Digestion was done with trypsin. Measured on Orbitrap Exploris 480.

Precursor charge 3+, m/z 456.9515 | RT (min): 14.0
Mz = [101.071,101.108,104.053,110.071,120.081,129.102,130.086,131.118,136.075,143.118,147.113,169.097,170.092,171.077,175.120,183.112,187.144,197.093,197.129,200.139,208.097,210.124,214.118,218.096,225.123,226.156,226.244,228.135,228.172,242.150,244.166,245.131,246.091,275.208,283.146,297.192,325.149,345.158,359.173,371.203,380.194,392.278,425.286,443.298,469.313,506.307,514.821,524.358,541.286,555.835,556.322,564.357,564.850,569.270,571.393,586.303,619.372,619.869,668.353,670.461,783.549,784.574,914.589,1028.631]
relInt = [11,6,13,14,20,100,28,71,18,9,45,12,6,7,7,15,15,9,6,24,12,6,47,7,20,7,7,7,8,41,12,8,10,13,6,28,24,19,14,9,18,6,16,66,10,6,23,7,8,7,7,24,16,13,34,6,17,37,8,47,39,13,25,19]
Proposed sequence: LQVNMLVKPAKK
Match confidence: firm
Modified residues: none | Molecular formula: C62H113N17O15S | Theoretical neutral mass: 1367.8323 Da | Explained intensity: 69% | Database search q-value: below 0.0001 | Precursor neutral mass: 1367.833 Da
Annotated peaks: immonium Q at 101.071 | immonium K at 101.108 | immonium M at 104.053 | y1-H2O at 129.102 | y1-NH3 at 130.086 | y1 at 147.113 | internal-PA at 169.097 | internal-AK at 200.139 | internal-VN at 214.118 | internal-NM-CO at 218.096 | b2-NH3 at 225.123 | internal-KP at 226.156 | internal-QV at 228.135 | internal-VK at 228.172 | b2 at 242.150 | internal-ML at 245.131 | internal-NM at 246.091 | y2 at 275.208 | internal-KPA at 297.192 | internal-VNM at 345.158 | internal-NML at 359.173 | y7 2+ at 392.278 | y4-H2O at 425.286 | y4 at 443.298 | y9-NH3 2+ at 506.307 | y9 2+ at 514.821 | y10-NH3 2+ at 555.835 | y10 2+ at 564.357 | b5-NH3 at 569.270 | y5 at 571.393 | b5 at 586.303 | y11-NH3 2+ at 619.869 | y6 at 670.461 | y7 at 783.549 | y8 at 914.589 | y9 at 1028.631